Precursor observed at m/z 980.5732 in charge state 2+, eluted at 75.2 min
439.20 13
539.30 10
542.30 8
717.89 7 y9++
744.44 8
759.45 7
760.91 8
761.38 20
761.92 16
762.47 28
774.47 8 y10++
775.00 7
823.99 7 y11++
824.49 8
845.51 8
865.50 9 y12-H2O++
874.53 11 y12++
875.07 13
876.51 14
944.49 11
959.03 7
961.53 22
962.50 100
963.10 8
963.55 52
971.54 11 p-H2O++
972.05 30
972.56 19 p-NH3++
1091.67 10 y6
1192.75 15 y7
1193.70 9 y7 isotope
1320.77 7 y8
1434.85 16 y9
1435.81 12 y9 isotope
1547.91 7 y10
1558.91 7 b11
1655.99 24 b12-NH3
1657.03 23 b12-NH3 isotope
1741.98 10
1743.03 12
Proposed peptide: VLTVINQTQK(itraq8)ENLR
Match confidence: firm
Calculated mass: 1959.1420 Da; Precursor error: -5.2 ppm; Matched intensity: 33%; Taxon: Homo sapiens

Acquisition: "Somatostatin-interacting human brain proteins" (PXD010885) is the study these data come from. The sample material stems from Homo sapiens. Affinity capture interactome study identifying human brain proteins that bind somatostatin. Biotinylated SST28, SST14 and a truncated control peptide (SST14Δ7–10) were used as baits on streptavidin beads with frontal lobe extracts from three non-dementia brains; eluates were iTRAQ 8-plex labelled and pooled for relative quantitation. Streptavidin bead capture with biotinylated SST baits, acidic elution, TCEP reduction, 4-vinylpyridine alkylation, trypsin digestion, iTRAQ 8-plex labelling, pooled; C18 or high pH fractionation; nanoLC C18 on Orbitrap Fusion, SPS-MS3 (CID MS2, HCD MS3). Recorded for this sample: material: brain frontal lobe extract; clinical group: non-dementia postmortem; extract: streptavidin affinity capture eluate with biotinylated somatostatin peptide baits; mixed baits: SST28, SST14, SST14Δ7–10 control. The protease here was trypsin. Setup: Orbitrap Fusion ETD, CID. Fragments were measured at unit resolution, so match them within 0.5 m/z.